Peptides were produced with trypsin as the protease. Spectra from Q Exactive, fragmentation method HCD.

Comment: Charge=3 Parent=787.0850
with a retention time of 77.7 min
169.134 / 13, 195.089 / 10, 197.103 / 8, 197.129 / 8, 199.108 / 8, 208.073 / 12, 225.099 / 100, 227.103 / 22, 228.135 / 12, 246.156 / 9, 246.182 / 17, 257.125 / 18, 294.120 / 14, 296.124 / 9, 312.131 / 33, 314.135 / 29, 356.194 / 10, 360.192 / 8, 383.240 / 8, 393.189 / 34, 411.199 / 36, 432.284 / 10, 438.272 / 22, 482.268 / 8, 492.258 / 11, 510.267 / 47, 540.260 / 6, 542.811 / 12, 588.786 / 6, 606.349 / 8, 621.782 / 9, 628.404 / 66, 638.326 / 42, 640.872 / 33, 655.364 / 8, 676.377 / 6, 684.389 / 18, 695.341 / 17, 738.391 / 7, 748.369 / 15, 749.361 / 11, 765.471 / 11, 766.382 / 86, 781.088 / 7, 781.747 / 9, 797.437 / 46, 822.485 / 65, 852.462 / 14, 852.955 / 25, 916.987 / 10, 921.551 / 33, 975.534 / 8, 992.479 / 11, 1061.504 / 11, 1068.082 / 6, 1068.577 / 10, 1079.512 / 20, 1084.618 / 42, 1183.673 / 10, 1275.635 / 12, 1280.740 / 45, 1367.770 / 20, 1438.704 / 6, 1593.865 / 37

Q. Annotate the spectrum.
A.
246.18	y2 +VK
432.28	y4 +SV
628.40	y6 +PV
822.49	y8 +GH
921.55	y9 +V
1084.62	y10 +Y
542.81	y10(2+)
1280.74	y12 +PV
640.87	y12(2+)
1367.77	y13 +S
684.39	y13(2+)
1593.87	y15 +PE
797.44	y15(2+)
1068.08	y20(2+)
225.10	b2 +SH
312.13	b3 +S
411.20	b4 +V
510.27	b5 +V
638.33	b6 +Q
766.38	b7 +Q
992.48	b9 +PE
1079.51	b10 +S
540.26	b10(2+)
588.79	b11(2+) +P
1275.64	b12 +V
1438.70	b13 +Y
852.46	y16-H2O(2+)
852.96	y16-NH3(2+)
916.99	y17-NH3(2+)
294.12	b3-H2O
393.19	b4-H2O
492.26	b5-H2O
748.37	b7-H2O
749.36	b7-NH3
1061.50	b10-H2O
197.10	a2
738.39	a7
781.09	p-H2O(3+)
169.13	int. PV-CO
195.09	int. GH
197.13	int. PV
199.11	int. PE-CO
227.10	int. PE
228.14	int. VQ
257.13	int. QQ
296.12	int. PES-H2O
314.14	int. PES
356.19	int. VQQ
360.19	int. PVY
1068.58	y20(2+) isotope

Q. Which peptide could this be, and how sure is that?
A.
1. SHSVVQQPESPVYVGHPVSVVK (confidence 99%)

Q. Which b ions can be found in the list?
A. b2, b3, b4, b5, b6, b7, b9, b10, b11, b12 and b13.

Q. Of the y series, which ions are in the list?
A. y2, y4, y6, y8, y9, y10, y12, y13, y15 and y20.